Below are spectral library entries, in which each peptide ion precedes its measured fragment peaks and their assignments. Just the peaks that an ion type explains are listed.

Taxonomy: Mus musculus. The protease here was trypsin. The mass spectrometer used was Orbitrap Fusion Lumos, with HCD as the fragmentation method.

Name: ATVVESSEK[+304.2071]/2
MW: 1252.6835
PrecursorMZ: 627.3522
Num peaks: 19
145.0974 41 a2
155.0814 97 b2-H2O
173.0920 127 b2
254.1504 999 b3-H2O
272.1610 226 b3
305.2150 82 cleaved tag
316.1505 65 internal-VES
328.1863 57 internal-VVE
343.2342 108 a4
371.2285 109 b4
451.3206 550 y1
562.3534 60 y2-H2O
580.3631 251 y2
667.3968 300 y3
736.4186 46 y4-H2O
754.4285 586 y4
865.4588 73 y5-H2O
883.4699 354 y5
982.5444 77 y6
ID confidence: 99%